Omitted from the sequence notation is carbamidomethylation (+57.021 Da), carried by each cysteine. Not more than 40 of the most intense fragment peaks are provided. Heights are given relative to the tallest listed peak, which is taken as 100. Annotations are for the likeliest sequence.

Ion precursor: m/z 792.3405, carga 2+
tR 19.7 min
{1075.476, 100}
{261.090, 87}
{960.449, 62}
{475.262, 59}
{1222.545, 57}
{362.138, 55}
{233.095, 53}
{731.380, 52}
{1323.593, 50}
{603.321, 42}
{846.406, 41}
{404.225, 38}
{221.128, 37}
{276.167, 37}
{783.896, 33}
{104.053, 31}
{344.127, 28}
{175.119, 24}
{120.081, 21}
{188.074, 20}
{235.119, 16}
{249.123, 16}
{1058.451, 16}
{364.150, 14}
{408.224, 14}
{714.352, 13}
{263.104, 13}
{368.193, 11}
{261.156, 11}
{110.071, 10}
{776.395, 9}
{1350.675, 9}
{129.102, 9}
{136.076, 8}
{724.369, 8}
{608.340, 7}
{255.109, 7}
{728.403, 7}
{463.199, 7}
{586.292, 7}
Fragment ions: 104.053 [immonium M] | 120.081 [immonium F] | 175.119 [y1] | 221.128 [int(TF-CO)] | 233.095 [a2] | 249.123 [int(TF)] | 261.090 [b2] | 263.104 [int(FD)] | 276.167 [y2] | 344.127 [b3-H2O] | 362.138 [b3] | 364.150 [int(TFD)] | 404.225 [y3] | 475.262 [y4] | 586.292 [y5-NH3] | 603.321 [y5] | 714.352 [y6-NH3] | 731.380 [y6] | 846.406 [y7] | 960.449 [y8] | 1058.451 [y9-NH3] | 1075.476 [y9] | 1222.545 [y10] | 1323.593 [y11]
Likeliest peptide: METFDNDQQAQTR 99%
PTMs: none; Precursor error: -1.1 ppm; Backbone bonds with an ion: 11 of 12; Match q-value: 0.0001; Protein's organism: Streptomyces albidoflavus; Observed mass: 1582.666 Da

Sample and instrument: The enzyme used for digestion was trypsin. MS2 spectra: HCD, acquired on Orbitrap Exploris 480.